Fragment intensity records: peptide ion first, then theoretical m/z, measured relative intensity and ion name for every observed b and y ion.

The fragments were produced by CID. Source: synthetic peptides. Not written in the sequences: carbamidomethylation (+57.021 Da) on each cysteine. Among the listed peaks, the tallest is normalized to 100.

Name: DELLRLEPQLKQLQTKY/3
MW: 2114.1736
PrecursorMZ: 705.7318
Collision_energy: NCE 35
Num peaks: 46
206.116 1 y3^2+
245.077 5 b2
270.145 1 y4^2+
310.176 5 y2
314.177 1 b5^2+
358.161 5 b3
390.716 1 y6^2+
411.224 6 y3
435.240 2 b7^2+
454.764 4 y7^2+
471.245 2 b4
483.766 2 b8^2+
511.306 3 y8^2+
539.282 3 y4
547.796 4 b9^2+
575.335 1 y9^2+
604.338 5 b10^2+
623.861 62 y10^2+
627.346 8 b5
652.366 15 y5
688.383 4 y11^2+
732.414 6 b12^2+
740.430 9 b6
744.925 1 y12^2+
780.425 14 y6
788.956 12 b13^2+
822.975 4 y13^2+
852.986 12 b14^2+
869.473 100 b7
879.517 5 y14^2+
903.510 21 b15^2+
908.520 11 y7
936.059 9 y15^2+
966.525 3 b8
967.557 32 b16^2+
1000.581 1 y16^2+
1021.604 6 y8
1094.584 15 b9
1149.663 1 y9
1207.668 24 b10
1246.715 2 y10
1335.763 4 b11
1375.758 1 y11
1463.822 1 b12
1488.842 1 y12
1576.906 1 b13

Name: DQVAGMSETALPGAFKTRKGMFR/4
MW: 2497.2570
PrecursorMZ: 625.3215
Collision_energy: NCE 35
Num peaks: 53
175.119 1 y1
213.453 1 y5^3+
227.118 18 y3^2+
244.093 100 b2
299.169 1 y7^3+
319.676 1 y5^2+
322.187 1 y2
341.868 2 y8^3+
343.161 71 b3
414.198 30 b4
414.569 30 y10^3+
433.577 3 y11^3+
448.250 2 y7^2+
453.228 2 y3
465.927 17 y12^3+
471.220 6 b5
503.622 1 y13^3+
512.298 3 y8^2+
527.301 8 y14^3+
560.984 16 y15^3+
602.260 17 b6
603.998 42 y16^3+
633.009 61 y17^3+
638.344 3 y5
649.861 5 y11^2+
663.679 6 b19^3+
682.686 2 b20^3+
689.292 10 b7
698.388 85 y12^2+
726.366 2 b21^3+
754.930 12 y13^2+
775.389 9 b22^3+
790.448 19 y14^2+
794.445 1 y6
802.393 19 b16^2+
818.335 3 b8
840.972 20 y15^2+
895.493 1 y7
905.493 4 y16^2+
919.383 1 b9
949.009 21 y17^2+
990.420 5 b10
995.015 1 b19^2+
1014.530 1 y18^2+
1023.525 1 b20^2+
1023.588 1 y8
1043.040 3 y19^2+
1078.559 1 y20^2+
1089.046 1 b21^2+
1103.504 2 b11
1192.122 1 y22^2+
1298.715 1 y11
1395.768 1 y12

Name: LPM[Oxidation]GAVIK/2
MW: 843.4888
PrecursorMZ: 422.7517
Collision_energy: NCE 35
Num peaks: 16
147.113 2 y1
211.144 2 b2
215.655 1 y4^2+
260.197 1 y2
317.683 3 y6^2+
358.180 1 b3
359.265 1 y3
366.210 100 y7^2+
415.201 1 b4
430.302 1 y4
486.238 1 b5
487.324 5 y5
585.307 3 b6
634.359 11 y6
698.391 4 b7
731.412 7 y7

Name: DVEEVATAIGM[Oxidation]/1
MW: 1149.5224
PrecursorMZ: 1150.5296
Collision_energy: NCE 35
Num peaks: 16
336.159 1 y3
344.145 1 b3
407.196 1 y4
473.188 1 b4
508.244 4 y5
572.256 2 b5
579.281 4 y6
643.293 7 b6
678.349 2 y7
744.341 9 b7
807.392 2 y8
815.378 39 b8
928.462 100 b9
936.434 1 y9
985.484 22 b10
1035.503 1 y10

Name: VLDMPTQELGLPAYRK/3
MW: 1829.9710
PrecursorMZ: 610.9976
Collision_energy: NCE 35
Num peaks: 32
213.160 4 b2
269.161 1 y4^2+
303.214 1 y2
317.687 1 y5^2+
328.187 5 b3
374.229 1 y6^2+
402.740 1 y7^2+
459.227 2 b4
459.282 2 y8^2+
466.277 1 y3
523.803 1 y9^2+
537.314 1 y4
556.280 1 b5
587.833 1 y10^2+
634.367 1 y5
638.356 1 y11^2+
686.883 25 y12^2+
747.451 1 y6
752.403 12 y13^2+
804.473 1 y7
809.917 100 y14^2+
842.940 1 b15^2+
866.459 6 y15^2+
914.429 1 b8
917.557 1 y8
1027.513 1 b9
1046.599 1 y9
1084.534 1 b10
1174.658 1 y10
1197.618 1 b11
1294.671 1 b12
1365.708 1 b13

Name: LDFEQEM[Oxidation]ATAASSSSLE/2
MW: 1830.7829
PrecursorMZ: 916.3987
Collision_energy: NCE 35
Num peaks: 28
261.145 1 y2
348.177 3 y3
376.187 3 b3
435.209 6 y4
505.229 10 b4
522.241 12 y5
609.273 60 y6
633.288 12 b5
680.310 88 y7
751.347 74 y8
762.330 16 b6
852.395 56 y9
909.366 1 b7
923.432 3 y10
980.403 36 b8
1070.467 21 y11
1081.451 53 b9
1152.488 100 b10
1199.510 16 y12
1223.525 98 b11
1310.557 28 b12
1327.568 12 y13
1397.589 8 b13
1456.611 5 y14
1484.621 5 b14
1571.653 5 b15
1603.679 1 y15
1684.737 1 b16

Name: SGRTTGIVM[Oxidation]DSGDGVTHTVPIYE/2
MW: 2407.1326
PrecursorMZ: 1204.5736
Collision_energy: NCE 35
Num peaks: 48
402.210 1 b4
424.208 1 y3
503.257 3 b5
521.261 69 y4
560.279 2 b6
620.329 11 y5
647.291 1 b13^2+
673.363 9 b7
687.830 1 y13^2+
721.377 2 y6
725.336 1 b15^2+
745.344 1 y14^2+
772.431 12 b8
775.859 1 b16^2+
818.862 1 y15^2+
844.389 14 b17^2+
858.436 13 y7
868.396 1 y16^2+
894.913 39 b18^2+
919.467 7 b9
944.447 76 b19^2+
953.449 1 y18^2+
959.483 12 y8
992.973 12 b20^2+
1003.972 2 y19^2+
1034.494 82 b10
1049.515 60 b21^2+
1054.496 1 y20^2+
1058.552 3 y9
1115.573 63 y10
1131.047 71 b22^2+
1132.547 10 y21^2+
1178.547 5 b12
1230.600 9 y11
1287.622 4 y12
1293.574 95 b13
1350.595 3 b14
1374.654 59 y13
1449.664 23 b15
1489.681 6 y14
1550.712 17 b16
1636.716 5 y15
1687.770 18 b17
1735.784 4 y16
1788.818 9 b18
1848.868 1 y17
1887.886 100 b19
1905.890 2 y18

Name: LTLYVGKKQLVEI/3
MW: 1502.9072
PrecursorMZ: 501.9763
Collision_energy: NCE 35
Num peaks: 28
215.139 7 b2
261.145 1 y2
328.223 1 b3
360.213 1 y3
365.229 1 y6^2+
388.239 1 b7^2+
429.276 1 y7^2+
452.287 3 b8^2+
457.787 1 y8^2+
473.297 1 y4
491.286 1 b4
507.321 1 y9^2+
516.316 1 b9^2+
588.853 14 y10^2+
590.355 4 b5
601.356 1 y5
622.392 7 b11^2+
645.395 100 y11^2+
686.914 27 b12^2+
695.919 32 y12^2+
729.451 1 y6
775.471 1 b7
857.545 1 y7
903.566 1 b8
914.567 1 y8
1013.635 1 y9
1031.625 1 b9
1176.699 1 y10

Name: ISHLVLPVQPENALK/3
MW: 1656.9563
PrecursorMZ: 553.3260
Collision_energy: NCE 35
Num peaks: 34
166.121 1 y3^2+
201.123 1 b2
223.142 1 y4^2+
226.137 1 b4^2+
260.197 1 y2
331.234 1 y3
332.213 1 b6^2+
336.190 23 y6^2+
338.182 1 b3
380.739 13 b7^2+
400.219 6 y7^2+
430.274 16 b8^2+
445.277 6 y4
451.266 1 b4
494.303 100 b9^2+
498.280 9 y9^2+
542.829 1 b10^2+
574.320 1 y5
604.356 1 y11^2+
607.351 1 b11^2+
660.898 1 y12^2+
663.419 12 b6
664.372 4 b12^2+
671.372 74 y6
699.891 2 b13^2+
729.427 1 y13^2+
756.433 3 b14^2+
760.472 1 b7
772.943 1 y14^2+
799.431 12 y7
859.540 10 b8
898.499 1 y8
987.599 7 b9
995.552 1 y9

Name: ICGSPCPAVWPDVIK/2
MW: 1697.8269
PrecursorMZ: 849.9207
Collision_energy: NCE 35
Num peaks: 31
260.197 1 y2
274.122 5 b2
331.143 1 b3
359.265 3 y3
418.175 12 b4
474.292 1 y4
515.228 1 b5
571.345 42 y5
592.810 1 y10^2+
641.337 16 y11^2+
675.259 8 b6
684.853 1 y12^2+
713.363 3 y13^2+
757.424 100 y6
772.312 1 b7
793.379 7 y14^2+
843.349 1 b8
856.493 4 y7
927.530 2 y8
942.417 56 b9
1024.583 31 y9
1128.496 25 b10
1184.613 3 y10
1225.549 1 b11
1281.666 63 y11
1340.576 2 b12
1368.698 3 y12
1425.719 18 y13
1439.645 4 b13
1552.729 3 b14
1585.750 1 y14

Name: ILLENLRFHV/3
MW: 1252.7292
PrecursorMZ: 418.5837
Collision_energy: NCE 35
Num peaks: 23
201.610 1 y3^2+
227.175 33 b2
255.145 1 y2
279.661 1 y4^2+
336.203 1 y5^2+
340.259 2 b3
393.224 4 y6^2+
402.214 1 y3
426.769 1 b7^2+
457.746 18 y7^2+
469.302 1 b4
500.303 1 b8^2+
514.288 100 y8^2+
558.315 1 y4
568.832 3 b9^2+
570.830 96 y9^2+
583.345 1 b5
671.399 1 y5
696.429 1 b6
785.442 1 y6
852.530 1 b7
914.484 1 y7
999.599 1 b8

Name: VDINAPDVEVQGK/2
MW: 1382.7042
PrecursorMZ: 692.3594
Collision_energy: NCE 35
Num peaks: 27
204.134 1 y2
215.103 1 b2
328.187 3 b3
332.193 3 y3
431.261 5 y4
436.230 1 y8^2+
442.230 4 b4
471.748 1 y9^2+
513.267 28 b5
528.770 1 y10^2+
560.304 8 y5
585.312 17 y11^2+
610.320 1 b6
642.825 1 y12^2+
659.372 3 y6
725.346 1 b7
774.399 1 y7
824.415 4 b8
871.452 100 y8
942.489 16 y9
953.457 3 b9
1052.526 3 b10
1056.532 17 y10
1169.616 1 y11
1180.584 5 b11
1237.606 1 b12
1284.643 1 y12